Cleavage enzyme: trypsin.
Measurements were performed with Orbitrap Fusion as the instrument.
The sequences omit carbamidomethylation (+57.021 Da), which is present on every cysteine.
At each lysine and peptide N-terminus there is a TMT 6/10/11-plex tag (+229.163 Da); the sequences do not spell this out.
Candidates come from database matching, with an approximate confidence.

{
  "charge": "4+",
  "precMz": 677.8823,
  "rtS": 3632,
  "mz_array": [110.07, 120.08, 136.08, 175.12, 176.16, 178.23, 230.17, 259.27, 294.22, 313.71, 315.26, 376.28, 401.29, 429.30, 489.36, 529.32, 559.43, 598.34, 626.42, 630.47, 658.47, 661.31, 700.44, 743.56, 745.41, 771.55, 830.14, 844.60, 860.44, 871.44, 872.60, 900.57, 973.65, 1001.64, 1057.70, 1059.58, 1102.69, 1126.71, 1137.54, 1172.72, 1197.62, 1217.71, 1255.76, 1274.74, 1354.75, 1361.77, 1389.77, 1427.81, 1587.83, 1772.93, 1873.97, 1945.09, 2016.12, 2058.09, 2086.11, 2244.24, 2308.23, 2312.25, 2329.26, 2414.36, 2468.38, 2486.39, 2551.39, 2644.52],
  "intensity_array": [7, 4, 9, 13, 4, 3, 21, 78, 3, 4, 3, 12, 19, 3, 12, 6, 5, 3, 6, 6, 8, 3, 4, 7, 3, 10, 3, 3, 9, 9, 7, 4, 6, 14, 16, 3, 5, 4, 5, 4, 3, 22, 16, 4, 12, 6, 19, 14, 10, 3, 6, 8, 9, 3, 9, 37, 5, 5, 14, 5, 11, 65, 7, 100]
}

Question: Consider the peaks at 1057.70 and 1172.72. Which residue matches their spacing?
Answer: Between the peaks lies a gap of 115.02, matching aspartate (D), for which the residue mass is 115.03.

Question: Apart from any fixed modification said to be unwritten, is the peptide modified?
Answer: Yes, the peptide is modified: oxidation on M10.

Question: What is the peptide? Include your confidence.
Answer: KALTETDGDM(+15.99)DKAIDLLR
Confidence: 0.99

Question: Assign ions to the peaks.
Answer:
175.12  y1
230.17  cleaved tag
294.22  b1²⁺
401.29  y3
559.43  a1
630.47  a2
658.47  b2
700.44  y6
743.56  a3
771.55  b3
844.60  a4
872.60  b4
973.65  a5
1001.64  b5
1057.70  y7
1102.69  b6
1172.72  y8
1217.71  b7
1255.76  y9-CH4SO
1274.74  b8
1361.77  a9
1389.77  b9
1427.81  y11-CH4SO
1587.83  b11-CH4SO
1772.93  y14-CH4SO
1873.97  y15-CH4SO
1945.09  b12-CH4SO
2016.12  b13-CH4SO
2058.09  y17-CH4SO
2244.24  b15-CH4SO
2308.23  b15